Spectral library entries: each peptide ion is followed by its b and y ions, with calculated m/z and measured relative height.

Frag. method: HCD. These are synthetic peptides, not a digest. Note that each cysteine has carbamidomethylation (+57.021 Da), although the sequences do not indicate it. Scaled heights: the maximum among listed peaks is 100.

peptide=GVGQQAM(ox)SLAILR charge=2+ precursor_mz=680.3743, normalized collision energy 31
157.097 46 b2
175.119 51 y1
214.119 9 b3
288.203 43 y2
342.177 17 b4
401.287 36 y3
470.236 11 b5
472.324 52 y4
509.789 6 y9^2
541.273 4 b6
585.408 24 y5
602.329 8 y11^2
651.864 5 y12^2
672.440 74 y6
819.476 60 y7
890.513 100 y8
1018.571 66 y9
1203.651 13 y11

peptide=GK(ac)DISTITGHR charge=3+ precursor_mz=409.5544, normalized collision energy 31
156.593 3 y2^2
175.119 22 y1
185.103 3 y3^2
228.134 22 b2
235.627 8 y4^2
292.169 4 y5^2
312.178 6 y2
342.693 1 y6^2
343.161 27 b3
369.199 35 y3
386.209 4 y7^2
456.245 6 b4
470.247 100 y4
500.265 1 y9^2
543.277 2 b5
583.331 25 y5
644.325 3 b6
684.379 15 y6
771.411 39 y7

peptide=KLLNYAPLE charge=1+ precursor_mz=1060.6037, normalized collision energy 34
242.186 6 b2
261.145 9 y2
355.270 19 b3
358.197 68 y3
429.234 17 y4
469.313 12 b4
632.377 29 b5
703.414 100 b6
800.466 6 b7
913.551 7 b8

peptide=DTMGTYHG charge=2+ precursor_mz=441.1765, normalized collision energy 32
213.098 100 y2
217.082 27 b2
376.162 22 y3
477.209 10 y4
534.231 67 y5
665.271 35 y6

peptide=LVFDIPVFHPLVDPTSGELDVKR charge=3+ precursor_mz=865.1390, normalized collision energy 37
175.119 18 y1
213.160 54 b2
303.214 3 y2
360.228 2 b3
402.282 27 y3
475.255 19 b4
502.772 1 y9^2
517.309 4 y4
551.299 4 y10^2
630.393 10 y5
759.436 2 y6
763.415 9 y14^2
816.457 9 y7
831.944 4 y15^2
903.489 12 y8
905.478 15 y16^2
982.512 2 b18^2
1003.539 15 y18^2
1004.537 15 y9
1060.081 3 y19^2
1101.590 100 y10
1117.594 2 y20^2
1191.129 2 y21^2
1216.617 14 y11
1315.685 8 y12
1428.769 5 y13
1525.822 54 y14
1662.881 4 y15
1809.949 2 y16